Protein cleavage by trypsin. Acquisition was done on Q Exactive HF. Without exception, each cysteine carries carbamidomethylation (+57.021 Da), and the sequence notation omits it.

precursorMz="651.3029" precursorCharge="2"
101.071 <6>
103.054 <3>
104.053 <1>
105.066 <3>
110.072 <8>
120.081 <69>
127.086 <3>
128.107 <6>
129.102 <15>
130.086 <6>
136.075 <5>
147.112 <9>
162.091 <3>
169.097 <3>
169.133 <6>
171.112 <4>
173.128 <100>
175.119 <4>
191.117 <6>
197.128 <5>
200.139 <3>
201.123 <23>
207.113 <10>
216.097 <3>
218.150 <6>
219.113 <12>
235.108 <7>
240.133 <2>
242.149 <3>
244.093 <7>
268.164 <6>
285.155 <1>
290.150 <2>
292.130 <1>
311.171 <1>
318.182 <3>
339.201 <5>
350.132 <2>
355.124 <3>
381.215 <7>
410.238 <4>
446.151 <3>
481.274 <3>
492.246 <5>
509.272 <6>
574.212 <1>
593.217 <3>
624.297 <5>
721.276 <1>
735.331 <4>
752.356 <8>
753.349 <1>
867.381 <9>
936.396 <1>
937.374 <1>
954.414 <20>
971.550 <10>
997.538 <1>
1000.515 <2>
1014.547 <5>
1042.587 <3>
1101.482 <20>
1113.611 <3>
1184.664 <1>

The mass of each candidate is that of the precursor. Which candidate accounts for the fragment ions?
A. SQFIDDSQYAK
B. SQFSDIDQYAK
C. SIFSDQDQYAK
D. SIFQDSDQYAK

C (SIFSDQDQYAK). Matched b and y ions stand at 5 for A, 6 for B, 10 for C and 8 for D.

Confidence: very strong
Fragment ions: imm(Q) at 101.07 | imm(F) at 120.08 | y(1)-H2O at 129.10 | y(1)-NH3 at 130.09 | imm(Y) at 136.08 | y(1) at 147.11 | a(2) at 173.13 | y(2)-H2O at 200.14 | b(2) at 201.12 | int. FS-CO at 207.11 | int. DQ-CO at 216.10 | y(2) at 218.15 | int. FS at 235.11 | int. DQ at 244.09 | int. QY at 292.13 | int. FSD at 350.13 | y(3) at 381.22 | int. SDQD at 446.15 | y(4)-NH3 at 492.25 | y(4) at 509.27 | y(5) at 624.30 | y(6)-NH3 at 735.33 | y(6) at 752.36 | y(7) at 867.38 | y(8)-H2O at 936.40 | y(8) at 954.41 | y(9) at 1101.48